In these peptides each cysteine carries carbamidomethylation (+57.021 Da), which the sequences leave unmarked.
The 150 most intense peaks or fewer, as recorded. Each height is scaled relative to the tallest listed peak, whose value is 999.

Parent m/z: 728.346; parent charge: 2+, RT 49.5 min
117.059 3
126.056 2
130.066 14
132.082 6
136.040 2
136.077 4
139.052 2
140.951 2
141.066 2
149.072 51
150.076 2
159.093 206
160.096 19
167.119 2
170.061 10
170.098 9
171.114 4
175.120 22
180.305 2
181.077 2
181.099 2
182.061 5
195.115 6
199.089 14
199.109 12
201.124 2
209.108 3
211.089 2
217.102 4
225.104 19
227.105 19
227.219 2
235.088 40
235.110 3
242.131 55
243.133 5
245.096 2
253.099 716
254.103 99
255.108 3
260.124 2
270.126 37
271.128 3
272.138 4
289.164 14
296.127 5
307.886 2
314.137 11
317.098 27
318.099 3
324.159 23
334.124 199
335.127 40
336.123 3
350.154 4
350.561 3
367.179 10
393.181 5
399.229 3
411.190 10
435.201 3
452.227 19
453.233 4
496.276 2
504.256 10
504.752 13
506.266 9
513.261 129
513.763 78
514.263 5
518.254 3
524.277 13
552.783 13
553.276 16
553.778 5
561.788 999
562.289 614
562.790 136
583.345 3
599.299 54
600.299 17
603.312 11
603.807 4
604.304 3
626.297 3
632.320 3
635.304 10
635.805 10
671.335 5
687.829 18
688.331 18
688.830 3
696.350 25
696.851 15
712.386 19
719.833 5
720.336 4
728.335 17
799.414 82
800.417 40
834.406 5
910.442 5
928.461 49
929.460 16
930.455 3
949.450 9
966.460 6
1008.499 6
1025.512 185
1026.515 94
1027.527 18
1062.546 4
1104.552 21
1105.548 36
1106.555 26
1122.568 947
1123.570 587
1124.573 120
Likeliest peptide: WM(+15.99)PPESIFYNR
Match probability: 99%
Mods: oxidation on M2; Chemical formula: C68H94N16O18S; Monoisotopic mass: 1454.6653 Da; Intensity explained: 80%; Neutral mass: 1454.677 Da; Order taken from the database: none
Marked peaks:
175.120 y1 +R
289.164 y2 +N
452.227 y3 +Y
599.299 y4 +F
712.386 y5 +I
799.414 y6 +S
928.461 y7 +E
1025.512 y8 +P
513.261 y8(2+)
1122.568 y9 +P
561.788 y9(2+)
635.304 y10(2+) +M(+15.99)
334.124 b2 +WM(+15.99)
272.138 y2-NH3
435.201 y3-NH3
910.442 y7-H2O
504.256 y8-H2O(2+)
504.752 y8-NH3(2+)
1104.552 y9-H2O
1105.548 y9-NH3
552.783 y9-H2O(2+)
553.276 y9-NH3(2+)
626.297 y10-H2O(2+)
270.126 b2-CH4SO
367.179 b3-CH4SO
696.350 prec-CH4SO(2+)
719.833 prec-NH3(2+)
167.119 internal PP-CO
195.115 internal PP
199.109 internal PE-CO
201.124 internal SI
217.102 internal M(+15.99)P-CO
227.105 internal PE
245.096 internal M(+15.99)P
296.127 internal PES-H2O
314.137 internal PES
324.159 internal PPE
411.190 internal PPES
524.277 internal PPESI
136.077 immonium Y
159.093 immonium W
160.096 immonium W 13C
271.128 b2-CH4SO 13C
335.127 b2 13C
453.233 y3 13C
513.763 y8(2+) 13C
514.263 y8(2+) 13C2
553.778 y9-NH3(2+) 13C
562.289 y9(2+) 13C
562.790 y9(2+) 13C2
600.299 y4 13C
635.805 y10(2+) 13C
696.851 prec-CH4SO(2+) 13C
720.336 prec-NH3(2+) 13C
800.417 y6 13C
929.460 y7 13C
1026.515 y8 13C
1027.527 y8 13C2
1106.555 y9-NH3 13C
1123.570 y9 13C
1124.573 y9 13C2

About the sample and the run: Sample origin: Homo sapiens. Cleaved with trypsin. Fragmentation type: HCD.